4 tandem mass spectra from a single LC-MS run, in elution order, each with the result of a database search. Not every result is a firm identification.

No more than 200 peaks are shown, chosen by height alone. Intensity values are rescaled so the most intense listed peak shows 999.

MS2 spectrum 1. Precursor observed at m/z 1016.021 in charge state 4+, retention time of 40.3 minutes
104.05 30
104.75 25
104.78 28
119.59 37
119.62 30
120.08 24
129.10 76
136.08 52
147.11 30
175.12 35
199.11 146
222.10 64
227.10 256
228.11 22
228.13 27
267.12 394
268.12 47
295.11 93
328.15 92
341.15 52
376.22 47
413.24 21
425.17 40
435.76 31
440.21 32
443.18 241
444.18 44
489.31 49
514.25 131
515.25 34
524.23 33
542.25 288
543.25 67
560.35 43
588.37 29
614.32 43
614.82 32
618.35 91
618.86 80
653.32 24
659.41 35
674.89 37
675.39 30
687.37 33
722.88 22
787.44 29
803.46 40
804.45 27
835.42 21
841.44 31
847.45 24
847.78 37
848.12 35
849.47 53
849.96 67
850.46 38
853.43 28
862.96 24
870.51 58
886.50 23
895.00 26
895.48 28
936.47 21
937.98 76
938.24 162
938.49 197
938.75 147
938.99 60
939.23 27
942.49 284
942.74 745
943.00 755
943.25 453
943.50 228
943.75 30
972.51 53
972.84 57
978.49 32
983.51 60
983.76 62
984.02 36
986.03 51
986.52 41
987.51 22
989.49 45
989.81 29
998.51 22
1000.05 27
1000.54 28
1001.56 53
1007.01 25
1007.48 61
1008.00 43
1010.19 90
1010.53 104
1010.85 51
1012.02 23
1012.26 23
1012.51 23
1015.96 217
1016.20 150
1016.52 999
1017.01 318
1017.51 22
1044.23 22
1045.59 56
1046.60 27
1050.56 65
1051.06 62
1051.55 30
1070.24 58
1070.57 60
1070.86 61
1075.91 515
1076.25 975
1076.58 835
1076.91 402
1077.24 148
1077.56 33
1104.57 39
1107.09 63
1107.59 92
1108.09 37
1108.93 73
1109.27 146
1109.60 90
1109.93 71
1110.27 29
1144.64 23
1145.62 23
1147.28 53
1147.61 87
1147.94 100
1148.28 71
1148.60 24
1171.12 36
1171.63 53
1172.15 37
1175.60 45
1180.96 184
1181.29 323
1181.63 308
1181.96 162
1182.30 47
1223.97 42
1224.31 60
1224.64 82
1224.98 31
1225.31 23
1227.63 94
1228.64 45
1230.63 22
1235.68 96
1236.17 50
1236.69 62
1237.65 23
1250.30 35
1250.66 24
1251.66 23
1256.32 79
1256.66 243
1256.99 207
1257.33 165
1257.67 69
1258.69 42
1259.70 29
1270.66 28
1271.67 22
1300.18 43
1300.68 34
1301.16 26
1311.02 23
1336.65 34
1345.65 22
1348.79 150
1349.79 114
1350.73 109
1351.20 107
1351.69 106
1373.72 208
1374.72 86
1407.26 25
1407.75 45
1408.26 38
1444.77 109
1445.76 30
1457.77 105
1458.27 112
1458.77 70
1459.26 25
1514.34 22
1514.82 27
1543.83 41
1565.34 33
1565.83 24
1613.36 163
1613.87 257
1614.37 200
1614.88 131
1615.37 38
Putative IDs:
  MYPETDVPTITITEEKLEFVRNNLPEMPEEKLVR	toss-up
  MYPETDVPTITITEEKIEFVRNNLPEMPEEKLVR	toss-up
I/L variants: identical fragment masses.
Ions assigned for the leading candidate: {"1076.25": "y27^3+i", "1076.58": "y27^3+2i", "943.00": "y32^4+2i", "942.74": "y32^4+i", "1075.91": "y27^3", "943.25": "y32^4+3i", "1076.91": "y27^3+3i", "267.12": "a2", "1181.29": "y30^3+i", "1181.63": "y30^3+2i", "542.25": "int(PETDV)", "942.49": "y32^4", "1613.87": "y27^2+i", "1256.66": "y32^3+i", "443.18": "int(PETD)", "1256.99": "y32^3+2i", "1614.37": "y27^2+2i", "938.49": "y23^3", "1180.96": "y30^3", "1257.33": "y32^3+3i", "1613.36": "y27^2", "1181.96": "y30^3+3i", "1109.27": "y28^3+i", "1614.88": "y27^2+3i", "1458.27": "y24^2+i", "1350.73": "y22^2", "1457.77": "y24^2", "1235.68": "y20^2", "1227.63": "y10", "295.11": "b2", "328.15": "int(PET)", "1107.59": "y18^2+i", "1109.60": "y28^3+2i", "1224.64": "y31^3+2i", "1256.32": "y32^3", "1108.93": "y28^3", "1109.93": "y28^3+3i", "1458.77": "y24^2+2i", "543.25": "int(PETDV)+i", "1050.56": "y17^2", "1107.09": "y18^2", "1224.31": "y31^3+i", "870.51": "y7", "1001.56": "y8", "1147.28": "y29^3", "1171.63": "y19^2+i", "136.08": "immonium Y", "986.03": "y16^2", "1236.17": "y20^2+i", "268.12": "a2+i", "1228.64": "y10+i", "444.18": "int(PETD)+i", "614.32": "y10^2", "1300.18": "y21^2", "1223.97": "y31^3", "986.52": "y16^2+i", "1108.09": "y18^2+2i", "1171.12": "y19^2", "175.12": "y1", "1300.68": "y21^2+i", "614.82": "y10^2+i", "1224.98": "y31^3+3i", "435.76": "y7^2", "104.05": "immonium M", "1407.26": "y23^2", "1459.26": "y24^2+3i", "862.96": "y14^2", "120.08": "immonium F", "1514.34": "y25^2", "413.24": "int(PTIT)"}
Probable second peptide in the scan: VYLLVAPTASMVGAVQISGR (2+, m/z 1016.58): b3 376.22, b4 489.31, b5 588.37, b6 659.41, y14 1373.72, y16 1543.83

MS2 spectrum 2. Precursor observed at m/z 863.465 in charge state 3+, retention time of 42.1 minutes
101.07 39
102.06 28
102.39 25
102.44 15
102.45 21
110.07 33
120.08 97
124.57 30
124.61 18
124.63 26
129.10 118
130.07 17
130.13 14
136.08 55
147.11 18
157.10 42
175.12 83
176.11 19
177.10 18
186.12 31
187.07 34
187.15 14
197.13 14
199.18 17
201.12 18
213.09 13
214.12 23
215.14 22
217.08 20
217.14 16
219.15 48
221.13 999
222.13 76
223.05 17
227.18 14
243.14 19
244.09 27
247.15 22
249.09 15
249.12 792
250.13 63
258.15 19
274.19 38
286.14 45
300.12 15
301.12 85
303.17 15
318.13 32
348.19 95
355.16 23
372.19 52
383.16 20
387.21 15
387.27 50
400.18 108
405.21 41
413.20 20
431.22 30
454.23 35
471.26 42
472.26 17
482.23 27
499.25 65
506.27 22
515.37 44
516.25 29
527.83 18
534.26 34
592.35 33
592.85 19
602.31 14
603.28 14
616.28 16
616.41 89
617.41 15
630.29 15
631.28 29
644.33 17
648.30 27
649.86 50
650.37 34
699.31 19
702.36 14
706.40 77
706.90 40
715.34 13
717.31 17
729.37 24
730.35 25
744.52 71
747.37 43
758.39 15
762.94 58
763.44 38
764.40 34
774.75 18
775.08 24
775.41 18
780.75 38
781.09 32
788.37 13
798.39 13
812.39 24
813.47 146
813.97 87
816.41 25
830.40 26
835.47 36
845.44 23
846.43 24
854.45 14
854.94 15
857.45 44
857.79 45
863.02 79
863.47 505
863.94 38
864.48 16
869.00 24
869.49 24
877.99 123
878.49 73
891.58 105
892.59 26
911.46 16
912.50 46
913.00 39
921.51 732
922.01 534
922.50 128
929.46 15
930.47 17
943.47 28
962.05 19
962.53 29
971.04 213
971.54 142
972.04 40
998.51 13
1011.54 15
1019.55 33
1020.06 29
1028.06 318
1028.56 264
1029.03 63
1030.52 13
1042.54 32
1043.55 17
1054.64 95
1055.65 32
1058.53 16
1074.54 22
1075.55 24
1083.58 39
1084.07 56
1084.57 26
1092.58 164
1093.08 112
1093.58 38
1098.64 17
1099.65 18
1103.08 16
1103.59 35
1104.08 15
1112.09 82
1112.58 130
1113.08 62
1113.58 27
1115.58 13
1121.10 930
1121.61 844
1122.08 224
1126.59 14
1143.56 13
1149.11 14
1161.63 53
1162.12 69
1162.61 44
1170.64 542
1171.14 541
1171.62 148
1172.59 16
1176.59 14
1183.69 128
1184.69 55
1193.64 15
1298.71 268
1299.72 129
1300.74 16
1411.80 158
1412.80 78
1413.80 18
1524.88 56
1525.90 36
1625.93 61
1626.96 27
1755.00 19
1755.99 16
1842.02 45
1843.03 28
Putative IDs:
  TFVGENVSETLIDEYFKTKLVR	near certain
Elemental formula: C118H186N28O37
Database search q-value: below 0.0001
Species: Methanococcus maripaludis
Ions assigned: {"221.13": "a2", "1121.10": "y19^2", "1121.61": "y19^2+i", "249.12": "b2", "921.51": "y15^2", "1170.64": "y20^2", "1171.14": "y20^2+i", "922.01": "y15^2+i", "863.47": "precursor^3", "1028.06": "y17^2", "1298.71": "y10", "1028.56": "y17^2+i", "971.04": "y16^2", "1092.58": "y18^2", "1411.80": "y11", "813.47": "y13^2", "971.54": "y16^2+i", "1112.58": "y19-NH3^2", "1299.72": "y10+i", "922.50": "y15^2+2i", "1183.69": "y9", "877.99": "y14^2", "129.10": "int(VG-CO)", "1093.08": "y18^2+i", "400.18": "int(VGEN)", "891.58": "y7", "120.08": "immonium F", "348.19": "b3", "1054.64": "y8", "616.41": "y5", "813.97": "y13^2+i", "301.12": "int(GEN)", "175.12": "y1", "1112.09": "y19-H2O^2", "1412.80": "y11+i", "706.40": "y11^2", "222.13": "a2+i", "878.49": "y14^2+i", "744.52": "y6", "1162.12": "y20-H2O^2+i", "250.13": "b2+i", "1113.08": "y19-NH3^2+i", "1625.93": "y13", "762.94": "y12^2", "1524.88": "y12", "1184.69": "y9+i", "136.08": "immonium Y", "1161.63": "y20-H2O^2", "649.86": "y10^2", "387.27": "y3", "219.15": "int(FV-CO)", "912.50": "y15-H2O^2", "286.14": "int(VGE)", "857.79": "precursor-H2O^3+i", "1842.02": "y15", "515.37": "y4", "857.45": "precursor-H2O^3", "1162.61": "y20-H2O^2+2i", "747.37": "b7", "157.10": "int(VG)", "405.21": "b4", "706.90": "y11^2+i", "972.04": "y16^2+2i", "1083.58": "y18-H2O^2", "913.00": "y15-H2O^2+i", "1093.58": "y18^2+2i", "763.44": "y12^2+i", "780.75": "y20^3", "274.19": "y2", "1525.90": "y12+i", "650.37": "y10^2+i", "534.26": "b5", "187.07": "int(GE)", "592.35": "y9^2", "1019.55": "y17-NH3^2", "318.13": "int(SET)", "781.09": "y20^3+i", "1055.65": "y8+i", "186.12": "int(NV-CO)", "431.22": "int(SETL)", "631.28": "b6-NH3", "1020.06": "y17-NH3^2+i", "516.25": "b5-H2O", "962.53": "y16-NH3^2", "1843.03": "y15+i", "102.06": "immonium E", "1113.58": "y19-NH3^2+2i", "244.09": "int(EN)", "648.30": "b6", "892.59": "y7+i", "730.35": "b7-NH3", "729.37": "b7-H2O", "869.00": "y14-H2O^2", "214.12": "int(NV)", "247.15": "int(FV)", "506.27": "a5", "215.14": "int(TL)", "217.08": "int(SE)", "592.85": "y9^2+i", "1413.80": "y11+2i", "527.83": "y8^2", "199.18": "int(LI-CO)", "617.41": "y5+i", "387.21": "b4-H2O", "630.29": "b6-H2O", "300.12": "int(SET-H2O)", "227.18": "int(LI)", "197.13": "int(TL-H2O)", "187.15": "int(TL-CO)"}

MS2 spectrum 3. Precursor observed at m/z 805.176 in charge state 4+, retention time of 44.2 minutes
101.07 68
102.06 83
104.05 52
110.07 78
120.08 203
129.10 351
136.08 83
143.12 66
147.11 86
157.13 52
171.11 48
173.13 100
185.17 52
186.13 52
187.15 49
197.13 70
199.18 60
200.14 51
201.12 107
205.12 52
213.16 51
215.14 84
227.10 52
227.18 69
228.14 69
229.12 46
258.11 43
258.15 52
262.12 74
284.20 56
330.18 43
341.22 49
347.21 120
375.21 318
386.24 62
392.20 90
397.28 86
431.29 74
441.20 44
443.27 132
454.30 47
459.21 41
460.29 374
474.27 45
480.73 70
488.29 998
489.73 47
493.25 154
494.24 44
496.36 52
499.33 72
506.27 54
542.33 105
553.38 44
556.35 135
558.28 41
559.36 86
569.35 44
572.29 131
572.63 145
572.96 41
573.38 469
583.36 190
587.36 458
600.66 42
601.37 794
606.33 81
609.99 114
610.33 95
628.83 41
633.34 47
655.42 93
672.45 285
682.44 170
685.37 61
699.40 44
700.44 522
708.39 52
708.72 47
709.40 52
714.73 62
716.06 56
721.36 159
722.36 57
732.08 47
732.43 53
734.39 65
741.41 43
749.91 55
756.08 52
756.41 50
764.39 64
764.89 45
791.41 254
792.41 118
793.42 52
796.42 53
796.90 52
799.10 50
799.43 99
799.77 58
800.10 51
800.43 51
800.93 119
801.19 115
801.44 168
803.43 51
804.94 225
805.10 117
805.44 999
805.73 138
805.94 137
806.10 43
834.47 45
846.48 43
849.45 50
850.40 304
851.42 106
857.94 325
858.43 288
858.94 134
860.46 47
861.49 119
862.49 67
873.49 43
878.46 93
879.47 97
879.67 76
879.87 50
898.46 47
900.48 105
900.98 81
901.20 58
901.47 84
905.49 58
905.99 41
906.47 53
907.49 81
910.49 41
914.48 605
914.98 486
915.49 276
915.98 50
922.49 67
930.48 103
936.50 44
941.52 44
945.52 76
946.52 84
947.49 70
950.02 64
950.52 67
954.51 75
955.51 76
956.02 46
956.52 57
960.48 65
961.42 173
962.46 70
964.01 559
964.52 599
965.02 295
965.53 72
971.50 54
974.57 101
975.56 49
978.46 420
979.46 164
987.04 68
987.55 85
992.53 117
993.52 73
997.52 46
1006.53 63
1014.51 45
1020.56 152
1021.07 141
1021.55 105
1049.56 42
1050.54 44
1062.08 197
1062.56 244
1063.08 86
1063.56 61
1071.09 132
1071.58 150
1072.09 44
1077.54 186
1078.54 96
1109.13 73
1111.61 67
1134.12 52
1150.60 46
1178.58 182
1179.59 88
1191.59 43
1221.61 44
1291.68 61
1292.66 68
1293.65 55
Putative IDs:
  KDVYSGLDKHLIETDLVLTVQEDITNMK	near certain
Elemental formula: C141H233N35O48S
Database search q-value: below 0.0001
Species: Methanococcus maripaludis
Ions assigned: {"914.48": "b16^2", "964.52": "b17^2+i", "964.01": "b17^2", "914.98": "b16^2+i", "978.46": "y8", "129.10": "y1-H2O", "857.94": "b15^2", "850.40": "y7", "965.02": "b17^2+2i", "915.49": "b16^2+2i", "791.41": "b14-H2O^2", "1062.56": "b19-NH3^2", "1062.08": "b19-H2O^2", "1077.54": "y9", "1178.58": "y10", "961.42": "y8-NH3", "979.46": "y8+i", "721.36": "y6", "493.25": "y4", "1020.56": "b18^2", "1021.07": "b18^2+i", "1071.09": "b19^2", "572.29": "b10^2", "800.93": "precursor-NH3^4", "609.99": "b16^3", "610.33": "b16^3+i", "392.20": "y3", "147.11": "y1", "102.06": "immonium E", "136.08": "immonium Y", "606.33": "y5", "110.07": "immonium H", "955.51": "b17-NH3^2", "480.73": "y8-H2O^2", "101.07": "immonium Q", "1111.61": "b20-H2O^2", "1006.53": "b9", "1291.68": "y11", "685.37": "b12^2", "905.49": "b16-H2O^2", "956.52": "b17-NH3^2+2i", "722.36": "y6+i", "749.91": "b13^2", "506.27": "b4", "258.15": "int(SGL)", "227.10": "b2-NH3", "104.05": "immonium M", "915.98": "b16^2+3i", "860.46": "y15^2", "489.73": "y8^2", "956.02": "b17-NH3^2+i", "905.99": "b16-H2O^2+i", "628.83": "b11^2"}
Probable second peptide in the scan: TPHAVLLEIFTEDGVGTMVVRE (3+, m/z 805.09): y5 633.34, y6 734.39, b8 861.49, b9 974.57

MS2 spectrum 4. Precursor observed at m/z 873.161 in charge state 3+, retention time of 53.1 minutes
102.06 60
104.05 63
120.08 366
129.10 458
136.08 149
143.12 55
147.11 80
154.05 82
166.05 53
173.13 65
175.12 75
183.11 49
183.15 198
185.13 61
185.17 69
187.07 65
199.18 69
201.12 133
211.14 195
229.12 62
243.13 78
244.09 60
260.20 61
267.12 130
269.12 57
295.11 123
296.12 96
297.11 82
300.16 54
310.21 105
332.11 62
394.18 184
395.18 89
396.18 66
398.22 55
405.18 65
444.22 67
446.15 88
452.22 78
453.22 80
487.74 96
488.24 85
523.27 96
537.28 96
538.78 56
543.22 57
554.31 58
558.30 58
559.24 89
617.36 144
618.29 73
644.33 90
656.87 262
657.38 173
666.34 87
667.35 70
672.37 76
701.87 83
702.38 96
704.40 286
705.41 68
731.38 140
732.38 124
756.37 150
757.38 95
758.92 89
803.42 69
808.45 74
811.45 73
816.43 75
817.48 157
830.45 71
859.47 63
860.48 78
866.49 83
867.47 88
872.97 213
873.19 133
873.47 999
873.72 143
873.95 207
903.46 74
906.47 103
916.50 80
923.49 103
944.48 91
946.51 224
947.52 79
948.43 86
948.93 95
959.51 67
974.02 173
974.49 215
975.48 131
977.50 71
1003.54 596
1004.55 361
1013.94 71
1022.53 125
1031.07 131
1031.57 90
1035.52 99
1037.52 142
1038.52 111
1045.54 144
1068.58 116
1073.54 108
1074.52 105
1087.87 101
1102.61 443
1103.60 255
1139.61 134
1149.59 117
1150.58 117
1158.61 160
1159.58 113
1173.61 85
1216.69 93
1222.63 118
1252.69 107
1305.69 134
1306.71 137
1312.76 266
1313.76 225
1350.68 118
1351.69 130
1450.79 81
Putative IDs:
  SM[Oxidation]GLNVIGKEIFPIVGELSSEIIR	very likely
Elemental formula: C117H197N29O36S
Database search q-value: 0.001
Species: Methanococcus maripaludis
Ions assigned: {"1003.54": "y9", "1102.61": "y10", "120.08": "immonium F", "1004.55": "y9+i", "704.40": "y6", "1312.76": "y12", "656.87": "y12^2", "1103.60": "y10+i", "1313.76": "y12+i", "946.51": "y8", "657.38": "y12^2+i", "1158.61": "b11", "817.48": "y7", "1045.54": "b10", "617.36": "y5", "731.38": "b7", "1305.69": "b12", "732.38": "b7+i", "310.21": "int(PIV)", "523.27": "b10^2", "644.33": "b12-H2O^2", "867.47": "precursor-NH3^3", "701.87": "b13^2", "916.50": "b9", "175.12": "y1", "618.29": "b6", "405.18": "b4", "104.05": "immonium M", "102.06": "immonium E", "300.16": "int(GEL)"}
Probable second peptide in the scan: SDENLLTTLDTYLASGIHIGTQQK (3+, m/z 873.45): y1 147.11, b4 446.15, b5 559.24, y10 1068.58, y11 1139.61, y12 1252.69

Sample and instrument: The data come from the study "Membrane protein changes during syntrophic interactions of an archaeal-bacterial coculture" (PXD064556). Species in the dataset: Nitratidesulfovibrio vulgaris str. Hildenborough and Methanococcus maripaludis S2. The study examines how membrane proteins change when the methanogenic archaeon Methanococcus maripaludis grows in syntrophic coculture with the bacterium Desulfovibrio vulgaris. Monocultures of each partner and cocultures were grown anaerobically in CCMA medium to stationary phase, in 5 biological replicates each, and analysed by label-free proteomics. Sample conditions: treatment: monoculture; material: whole cells; medium: CCMA medium, anaerobic, 37 °C; time: stationary phase. Protein cleavage by trypsin. Instrument used: Orbitrap Exploris 480. Fragmentation used: HCD.